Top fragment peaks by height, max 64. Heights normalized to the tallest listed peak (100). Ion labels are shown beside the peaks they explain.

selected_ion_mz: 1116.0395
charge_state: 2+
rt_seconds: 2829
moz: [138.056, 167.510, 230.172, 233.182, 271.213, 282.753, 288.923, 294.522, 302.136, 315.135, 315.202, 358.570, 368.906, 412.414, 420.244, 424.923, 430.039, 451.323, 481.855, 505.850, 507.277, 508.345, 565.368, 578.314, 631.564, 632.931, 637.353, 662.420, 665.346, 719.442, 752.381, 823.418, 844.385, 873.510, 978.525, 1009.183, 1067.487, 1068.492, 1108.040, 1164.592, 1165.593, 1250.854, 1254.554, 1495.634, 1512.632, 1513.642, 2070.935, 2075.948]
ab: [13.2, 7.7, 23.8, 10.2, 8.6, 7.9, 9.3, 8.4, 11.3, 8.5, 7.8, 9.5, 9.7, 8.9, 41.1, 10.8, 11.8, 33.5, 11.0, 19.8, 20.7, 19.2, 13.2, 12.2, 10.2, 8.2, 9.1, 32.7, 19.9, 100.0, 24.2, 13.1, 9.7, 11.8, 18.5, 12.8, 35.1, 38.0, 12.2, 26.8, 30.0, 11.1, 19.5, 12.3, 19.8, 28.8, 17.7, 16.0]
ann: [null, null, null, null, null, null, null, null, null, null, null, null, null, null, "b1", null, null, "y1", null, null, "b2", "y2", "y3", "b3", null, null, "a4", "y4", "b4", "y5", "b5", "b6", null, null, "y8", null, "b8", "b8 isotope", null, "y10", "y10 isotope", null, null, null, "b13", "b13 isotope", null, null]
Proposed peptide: [TMTpro]-DSASSAEDGEGSDGPGGK[TMTpro]
Estimated confidence: confident
Modifications: a TMTpro tag on the N-terminus and a TMTpro tag on K18; Mass error: +7.3 ppm; Bond coverage: 13 of 17; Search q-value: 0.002; Observed mass: 2230.064 Da

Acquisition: The sample was prepared from Mus musculus. Proteins were proteolysed with trypsin. Instrument = Orbitrap Exploris 480; fragmentation = HCD.